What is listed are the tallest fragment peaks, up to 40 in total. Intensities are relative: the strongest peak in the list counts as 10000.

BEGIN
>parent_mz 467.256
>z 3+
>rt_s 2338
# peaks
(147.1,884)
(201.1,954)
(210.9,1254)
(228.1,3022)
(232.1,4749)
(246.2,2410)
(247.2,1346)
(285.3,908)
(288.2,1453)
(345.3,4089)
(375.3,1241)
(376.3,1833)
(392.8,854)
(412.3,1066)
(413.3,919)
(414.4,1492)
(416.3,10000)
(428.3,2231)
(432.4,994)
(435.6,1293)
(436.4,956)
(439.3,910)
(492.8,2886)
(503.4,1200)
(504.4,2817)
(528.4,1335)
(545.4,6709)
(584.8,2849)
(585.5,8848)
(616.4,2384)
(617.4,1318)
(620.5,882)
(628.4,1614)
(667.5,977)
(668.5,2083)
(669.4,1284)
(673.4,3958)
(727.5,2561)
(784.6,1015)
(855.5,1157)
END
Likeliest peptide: VK(cam)VDEVGAEALGR (less likely, 30%) or (cam)-VKVDEVGAEALGR (less likely, 15%) or VKVD(cam)EVGAEALGR (less likely, 10%) or VKVDE(cam)VGAEALGR (less likely, 10%) or other (less likely, 35%)
Too few site-determining ions to place the modification firmly.
Annotated peaks for the leading candidate: 416.3 -> y4, 545.4 -> y5, 232.1 -> y2, 345.3 -> y3, 673.4 -> y7, 492.8 -> b9 2+, 584.8 -> b11 2+, 727.5 -> b6, 616.4 -> y6, 428.3 -> b8 2+, 628.4 -> b5, 528.4 -> b10 2+ or y5-NH3, 855.5 -> b8, 784.6 -> b7, 285.3 -> b2, 392.8 -> b7 2+

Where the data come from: The sample was prepared from Ovis aries. Experimental condition: strain: Ile-de-France; material: granulosa cells from preovulatory follicles; fraction: gel band 3. Proteins were digested with trypsin. Acquired on LTQ Orbitrap Velos. Fragment m/z values are accurate only to about 0.5.